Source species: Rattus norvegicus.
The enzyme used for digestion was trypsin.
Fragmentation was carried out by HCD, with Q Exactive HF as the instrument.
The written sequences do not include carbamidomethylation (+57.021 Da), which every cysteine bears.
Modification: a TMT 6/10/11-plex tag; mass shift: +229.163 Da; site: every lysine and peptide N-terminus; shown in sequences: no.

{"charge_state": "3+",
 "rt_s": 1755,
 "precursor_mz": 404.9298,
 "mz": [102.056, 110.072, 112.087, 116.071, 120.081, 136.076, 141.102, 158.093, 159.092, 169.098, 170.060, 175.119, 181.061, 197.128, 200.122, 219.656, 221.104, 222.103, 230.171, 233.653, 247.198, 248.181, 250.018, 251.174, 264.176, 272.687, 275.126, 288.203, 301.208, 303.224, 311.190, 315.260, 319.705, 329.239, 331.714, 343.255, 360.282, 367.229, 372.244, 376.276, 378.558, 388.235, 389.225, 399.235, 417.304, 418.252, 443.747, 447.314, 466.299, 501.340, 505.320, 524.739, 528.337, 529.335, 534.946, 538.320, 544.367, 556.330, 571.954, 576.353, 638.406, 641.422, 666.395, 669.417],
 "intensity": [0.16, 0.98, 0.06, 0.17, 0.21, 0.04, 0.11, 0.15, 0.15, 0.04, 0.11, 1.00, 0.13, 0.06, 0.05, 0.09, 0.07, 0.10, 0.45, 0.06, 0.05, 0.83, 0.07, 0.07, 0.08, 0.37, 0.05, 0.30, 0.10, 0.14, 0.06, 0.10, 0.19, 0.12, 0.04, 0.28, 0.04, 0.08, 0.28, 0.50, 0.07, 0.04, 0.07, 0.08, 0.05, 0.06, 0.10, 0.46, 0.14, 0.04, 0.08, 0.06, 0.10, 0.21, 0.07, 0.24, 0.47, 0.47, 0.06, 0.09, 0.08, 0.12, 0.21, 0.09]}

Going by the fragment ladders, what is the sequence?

Converting the precursor at m/z 404.9298 (3+) to neutral mass gives 1211.768 Da.

The y-ion series, read from the C-terminus, with a start of 19.018 (water plus a proton):
y1 376.276: +357.258 = K(+229.16)
y2 447.314: +71.038 = A
y3 544.367: +97.053 = P
Going from the last y ion to the whole peptide (MH+): 668.41 = a stretch that the mass alone does not identify

Here is the b series, read from the N-terminus and starting from a proton (1.007):
b1 301.208: +300.201 = A with the terminal +229.16
b2 372.244: +71.036 = A
b4 556.330: +184.086 = a gap that fits P + S (order open)
b5 669.417: +113.087 = L/I
What remains between the final b ion and the whole peptide (MH+, less water)? 525.35 = a stretch that the mass alone does not identify

Result: AA(184.086 Da)LPAK, incomplete where a mass is shown. Read L as L or I.

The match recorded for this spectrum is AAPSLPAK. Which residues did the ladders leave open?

184.086 = PS (calculated 184.085)
Peptide mass: 1211.764 Da (calculated).

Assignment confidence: 0.98
Matched peaks:
intact tag	230.171
y3-NH3 2+	264.176
y3 2+	272.687
b1	301.208
b2	372.244
y1	376.276
y2	447.314
a4	528.337
b4-H2O	538.320
y3	544.367
b4	556.330
a5	641.422
b5	669.417